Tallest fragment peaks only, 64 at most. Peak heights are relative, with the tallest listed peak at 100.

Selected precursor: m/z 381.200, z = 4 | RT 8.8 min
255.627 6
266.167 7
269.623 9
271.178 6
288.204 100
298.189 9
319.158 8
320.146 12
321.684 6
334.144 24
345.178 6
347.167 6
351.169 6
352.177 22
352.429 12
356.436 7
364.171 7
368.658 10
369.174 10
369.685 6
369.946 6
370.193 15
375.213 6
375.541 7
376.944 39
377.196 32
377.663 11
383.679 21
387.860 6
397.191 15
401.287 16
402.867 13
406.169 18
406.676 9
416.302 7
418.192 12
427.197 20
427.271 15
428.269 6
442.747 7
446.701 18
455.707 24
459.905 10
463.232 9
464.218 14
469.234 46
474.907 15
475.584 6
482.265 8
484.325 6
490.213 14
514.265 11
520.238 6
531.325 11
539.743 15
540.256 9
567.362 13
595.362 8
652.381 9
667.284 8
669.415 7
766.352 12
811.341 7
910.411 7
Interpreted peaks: [(288.204, "y2"), (401.287, "y3"), (484.325, "y4"), (669.415, "y6"), (474.907, "y12+++"), (356.436, "y12++++"), (319.158, "b5++"), (766.352, "b6"), (383.679, "b6++"), (427.197, "b7++"), (910.411, "b8"), (455.707, "b8++"), (271.178, "y2-NH3"), (595.362, "y5-NH3"), (652.381, "y6-NH3"), (418.192, "b7-H2O++"), (446.701, "b8-H2O++"), (376.944, "prec-NH3++++"), (377.196, "prec-NH3++++ isotope")]
Peptide: VHRDEESGQT[-18.0106]IIR, 90%
Elemental formula: C63H104N22O22 | Calculated mass: 1520.7696 Da | Intensity explained: 43% | Backbone bonds with an ion: 8 of 12 | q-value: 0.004 | Species: Myxococcus xanthus | Order taken from the database: H2-E5, I12-R13

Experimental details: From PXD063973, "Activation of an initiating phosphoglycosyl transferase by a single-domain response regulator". Sample source (organism): Myxococcus xanthus DK 1622. Sample conditions: strain: DK1622 background; material: cells. The protease used was trypsin. MS/MS on Orbitrap Exploris 480, fragmentation by HCD.